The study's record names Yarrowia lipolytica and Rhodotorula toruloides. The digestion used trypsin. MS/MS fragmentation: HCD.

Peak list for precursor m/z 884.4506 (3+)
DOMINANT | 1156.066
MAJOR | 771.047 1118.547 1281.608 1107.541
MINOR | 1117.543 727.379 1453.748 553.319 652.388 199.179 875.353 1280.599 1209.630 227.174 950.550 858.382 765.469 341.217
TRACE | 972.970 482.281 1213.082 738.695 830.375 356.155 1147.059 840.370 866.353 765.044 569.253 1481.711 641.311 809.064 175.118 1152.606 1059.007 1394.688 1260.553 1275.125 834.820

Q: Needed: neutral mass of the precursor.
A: 2650.330 Da, which is the difference m/z − 1.00728 multiplied by 3.

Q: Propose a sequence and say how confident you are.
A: {"LLNPPTASDTSTPFGSDGQLVAGHIR": "near certain, 99%"}

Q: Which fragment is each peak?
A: {"y1": 175.118, "a2": 199.179, "b2": 227.174, "b3": 341.217, "y4": 482.281, "y5": 553.319, "internal PPTASD": 569.253, "y6": 652.388, "y14^2+": 727.379, "y7": 765.469, "y23^3+": 771.047, "y24^3+": 809.064, "y9": 950.550, "y19^2+": 972.970, "y21^2+": 1059.007, "y22^2+": 1107.541, "y23-H2O^2+": 1147.059, "y11": 1152.606, "y23^2+": 1156.066, "y12": 1209.630, "y24^2+": 1213.082, "y14": 1453.748, "b15-H2O": 1481.711}